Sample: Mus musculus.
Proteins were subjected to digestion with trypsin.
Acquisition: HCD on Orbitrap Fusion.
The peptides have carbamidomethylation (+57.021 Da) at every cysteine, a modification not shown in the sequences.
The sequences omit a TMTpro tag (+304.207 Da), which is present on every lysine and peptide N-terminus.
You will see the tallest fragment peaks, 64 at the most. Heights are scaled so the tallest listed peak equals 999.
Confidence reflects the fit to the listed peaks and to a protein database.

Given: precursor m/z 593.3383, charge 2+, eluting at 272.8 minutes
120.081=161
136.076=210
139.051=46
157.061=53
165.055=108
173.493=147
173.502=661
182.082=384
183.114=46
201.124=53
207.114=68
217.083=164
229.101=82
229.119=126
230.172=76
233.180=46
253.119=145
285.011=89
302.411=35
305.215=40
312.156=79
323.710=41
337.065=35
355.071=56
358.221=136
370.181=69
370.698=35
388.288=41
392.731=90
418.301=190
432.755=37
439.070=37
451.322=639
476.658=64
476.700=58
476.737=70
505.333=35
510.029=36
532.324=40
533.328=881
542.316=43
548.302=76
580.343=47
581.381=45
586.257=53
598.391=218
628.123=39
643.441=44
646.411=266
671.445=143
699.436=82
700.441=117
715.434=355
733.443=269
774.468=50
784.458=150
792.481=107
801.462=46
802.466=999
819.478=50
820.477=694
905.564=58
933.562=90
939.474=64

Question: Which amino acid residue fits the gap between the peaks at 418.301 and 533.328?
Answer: The interval measures 115.027 and matches aspartate (D), residue mass 115.027.

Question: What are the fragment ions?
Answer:
ion	m/z
y1	182.082
y2	253.119
b1	418.301
b2	533.328
b3	646.411
b4	733.443
b5	820.477
b6	933.562
b4-18	715.434
b5-18	802.466
a2	505.333
a5	792.481
a6	905.564
LS-18 internal	183.114
LS internal	201.124
DL internal	229.119
Y immonium	136.076
cleaved tag	305.215

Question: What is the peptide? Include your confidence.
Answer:
- LDLSSLAY (confident, 99%)